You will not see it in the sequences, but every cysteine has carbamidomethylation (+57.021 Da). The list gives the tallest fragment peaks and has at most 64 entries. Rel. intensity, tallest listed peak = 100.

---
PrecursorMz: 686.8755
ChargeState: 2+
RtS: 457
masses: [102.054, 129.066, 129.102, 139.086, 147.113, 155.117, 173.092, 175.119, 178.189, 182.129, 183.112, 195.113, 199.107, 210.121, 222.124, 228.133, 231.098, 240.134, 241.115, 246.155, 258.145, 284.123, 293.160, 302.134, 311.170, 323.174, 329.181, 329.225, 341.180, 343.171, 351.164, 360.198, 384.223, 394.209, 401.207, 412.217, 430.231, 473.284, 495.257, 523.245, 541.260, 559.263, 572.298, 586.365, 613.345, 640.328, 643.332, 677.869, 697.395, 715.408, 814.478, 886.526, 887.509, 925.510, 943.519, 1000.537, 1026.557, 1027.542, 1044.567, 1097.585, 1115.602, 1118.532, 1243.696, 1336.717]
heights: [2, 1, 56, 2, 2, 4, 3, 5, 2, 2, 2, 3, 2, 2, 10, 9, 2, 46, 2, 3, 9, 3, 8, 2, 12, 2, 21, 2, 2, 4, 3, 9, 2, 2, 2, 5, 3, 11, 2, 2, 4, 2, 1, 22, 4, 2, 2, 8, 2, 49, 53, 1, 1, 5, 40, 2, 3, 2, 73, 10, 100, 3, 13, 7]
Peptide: EKATEVELLNAR, very high, 99%
PTMs: none
Formula: C58H101N17O21
Error: +0.5 ppm
Explained intensity: 80%
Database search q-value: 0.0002
Neutral mass: 1371.736 Da
Stretches of unproven order: none
Peak assignments: 102.054 a1, 173.092 internal AT, 175.119 y1, 228.133 internal LN, 231.098 internal TE, 240.134 b2-H2O, 241.115 b2-NH3, 246.155 y2, 258.145 b2, 284.123 internal ATE-H2O, 302.134 internal ATE, 311.170 b3-H2O, 329.181 b3, 343.171 y3-NH3, 360.198 y3, 412.217 b4-H2O, 430.231 b4, 473.284 y4, 541.260 b5-H2O, 586.365 y5, 613.345 y11-H2O++, 640.328 b6-H2O, 677.869 prec-H2O++, 697.395 y6-H2O, 715.408 y6, 814.478 y7, 925.510 y8-H2O, 943.519 y8, 1026.557 y9-H2O, 1027.542 y9-NH3, 1044.567 y9, 1097.585 y10-H2O, 1115.602 y10, 1243.696 y11

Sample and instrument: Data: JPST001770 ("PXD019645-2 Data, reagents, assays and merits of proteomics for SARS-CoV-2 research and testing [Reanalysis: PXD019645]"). The peptides result from digestion with trypsin. MS used: Orbitrap Fusion Lumos.